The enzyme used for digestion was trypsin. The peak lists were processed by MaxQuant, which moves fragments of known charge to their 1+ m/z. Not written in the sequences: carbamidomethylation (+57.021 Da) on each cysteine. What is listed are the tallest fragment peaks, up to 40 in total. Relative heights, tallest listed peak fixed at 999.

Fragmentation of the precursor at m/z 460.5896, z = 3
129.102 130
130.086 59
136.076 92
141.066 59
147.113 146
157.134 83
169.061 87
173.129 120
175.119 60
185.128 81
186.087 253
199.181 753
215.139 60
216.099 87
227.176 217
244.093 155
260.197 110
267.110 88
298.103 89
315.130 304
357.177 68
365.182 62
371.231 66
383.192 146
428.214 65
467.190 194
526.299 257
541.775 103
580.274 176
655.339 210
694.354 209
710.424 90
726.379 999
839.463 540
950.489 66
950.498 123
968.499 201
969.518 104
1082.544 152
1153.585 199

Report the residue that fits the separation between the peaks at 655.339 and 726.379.
A difference of 71.040 is observed; it matches alanine (A), residue mass 71.037.

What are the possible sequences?
LLANEIAEHELK
Match probability: 99%

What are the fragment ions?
{"y1-H2O": 129.102, "y1-NH3": 130.086, "y1": 147.113, "int(LA-CO)": 157.134, "int(LA)": 185.128, "int(AN)": 186.087, "a2": 199.181, "int(NE-CO)": 216.099, "b2": 227.176, "int(NE)": 244.093, "y2": 260.197, "int(EH)": 267.110, "int(ANE)": 315.130, "int(NEI)": 357.177, "y3-H2O": 371.231, "int(LANE)": 428.214, "int(AEHE)": 467.190, "y4": 526.299, "y9²⁺": 541.775, "y5": 655.339, "y6": 726.379, "y7": 839.463, "y8-H2O": 950.498, "y8": 968.499, "y9": 1082.544, "y10": 1153.585}

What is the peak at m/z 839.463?
Peak at m/z 839.463, assigned y7: the last 7 residues (IAEHELK), charge 1+.

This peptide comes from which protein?
Rho GTPase-activating protein 44-like isoform X1 (LOC113492030, A0A7E5V9Z6, Trichoplusia ni), residues 107 to 118 (shared; other genes: 1).

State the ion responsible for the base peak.
m/z 726.379, ion y6, the last 6 residues (AEHELK), charge 1+.

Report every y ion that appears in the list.
y1, y2, y4, y5, y6, y7, y8, y9 and y10.